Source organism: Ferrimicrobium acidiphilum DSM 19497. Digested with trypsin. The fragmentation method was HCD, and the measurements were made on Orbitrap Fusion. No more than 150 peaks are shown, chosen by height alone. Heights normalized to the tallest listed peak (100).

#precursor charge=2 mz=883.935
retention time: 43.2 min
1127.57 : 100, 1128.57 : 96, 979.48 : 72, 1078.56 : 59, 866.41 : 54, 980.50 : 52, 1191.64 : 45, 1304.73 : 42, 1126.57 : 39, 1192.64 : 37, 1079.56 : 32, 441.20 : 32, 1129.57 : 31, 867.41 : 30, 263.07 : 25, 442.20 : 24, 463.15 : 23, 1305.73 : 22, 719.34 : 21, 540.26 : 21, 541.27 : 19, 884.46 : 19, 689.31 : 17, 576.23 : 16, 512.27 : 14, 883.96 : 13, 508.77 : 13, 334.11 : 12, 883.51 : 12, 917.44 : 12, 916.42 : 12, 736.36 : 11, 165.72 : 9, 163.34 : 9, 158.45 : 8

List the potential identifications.
M[Oxidation]DAELLVIFVNESDR
How sure: firm, 99%
Other candidates: n/a

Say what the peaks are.
mz,ion
263.07,b2
334.11,b3
463.15,b4
576.23,b5
689.31,b6
719.34,y6
866.41,y7
867.41,y7 iso1
979.48,y8
980.50,y8 iso1
1078.56,y9
1079.56,y9 iso1
1191.64,y10
1192.64,y10 iso1
1304.73,y11
1305.73,y11 iso1